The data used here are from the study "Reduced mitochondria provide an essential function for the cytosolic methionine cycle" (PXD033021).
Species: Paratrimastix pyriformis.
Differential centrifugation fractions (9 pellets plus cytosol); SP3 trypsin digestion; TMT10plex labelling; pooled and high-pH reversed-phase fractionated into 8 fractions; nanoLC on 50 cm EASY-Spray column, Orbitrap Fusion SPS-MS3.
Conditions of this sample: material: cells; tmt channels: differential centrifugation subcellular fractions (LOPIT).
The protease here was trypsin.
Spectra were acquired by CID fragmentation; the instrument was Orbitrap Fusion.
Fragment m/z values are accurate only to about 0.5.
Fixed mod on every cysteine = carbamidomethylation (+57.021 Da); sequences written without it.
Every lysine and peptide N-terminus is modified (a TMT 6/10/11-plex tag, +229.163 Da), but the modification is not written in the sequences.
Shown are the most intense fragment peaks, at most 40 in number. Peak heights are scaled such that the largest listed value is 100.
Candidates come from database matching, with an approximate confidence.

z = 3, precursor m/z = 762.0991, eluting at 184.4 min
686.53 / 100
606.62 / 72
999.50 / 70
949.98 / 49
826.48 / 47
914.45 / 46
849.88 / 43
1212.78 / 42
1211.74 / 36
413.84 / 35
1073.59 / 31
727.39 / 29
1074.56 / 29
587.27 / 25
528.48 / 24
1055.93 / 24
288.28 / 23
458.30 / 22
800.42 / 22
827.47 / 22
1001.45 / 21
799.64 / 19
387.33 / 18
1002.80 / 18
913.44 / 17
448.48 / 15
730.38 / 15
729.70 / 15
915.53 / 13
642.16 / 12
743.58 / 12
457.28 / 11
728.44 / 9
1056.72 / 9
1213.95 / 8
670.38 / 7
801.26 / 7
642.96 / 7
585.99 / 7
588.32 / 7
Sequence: IVDLGVSCPLSDIVEAVIR
P(correct): 99%
Other possibilities: none found
Modifications: only the fixed ones
Elemental formula: C98[13C]4H175N24[15N]O31S
Monoisotopic mass: 2283.2711 Da
Mass error: +1.9 ppm
Bond coverage: 14 of 18
Protein's organism: Paratrimastix pyriformis
Ions assigned:
686.53 / 100 <y6+ or y12++>
606.62 / 72 <y11++>
999.50 / 70 <b17++>
949.98 / 49 <b16++>
826.48 / 47 <b6+>
914.45 / 46 <y8+>
849.88 / 43 <b14++>
1212.78 / 42 <unassigned>
1211.74 / 36 <y11+>
413.84 / 35 <b6++>
1073.59 / 31 <b8+>
727.39 / 29 <b5+>
1074.56 / 29 <unassigned>
587.27 / 25 <y5+>
528.48 / 24 <unassigned>
1055.93 / 24 <b18++>
288.28 / 23 <y2+>
458.30 / 22 <y4+>
800.42 / 22 <b13++>
827.47 / 22 <b6+ iso1>
1001.45 / 21 <y9+>
799.64 / 19 <y7+>
387.33 / 18 <y3+>
1002.80 / 18 <unassigned>
913.44 / 17 <unassigned>
448.48 / 15 <unassigned>
730.38 / 15 <y13++>
729.70 / 15 <unassigned>
915.53 / 13 <y8+ iso1>
642.16 / 12 <unassigned>
743.58 / 12 <b12++>
457.28 / 11 <unassigned>
728.44 / 9 <b5+ iso1>
1056.72 / 9 <unassigned>
1213.95 / 8 <unassigned>
670.38 / 7 <b4+>
801.26 / 7 <unassigned>
642.96 / 7 <unassigned>
585.99 / 7 <b9++>
588.32 / 7 <y5+ iso1>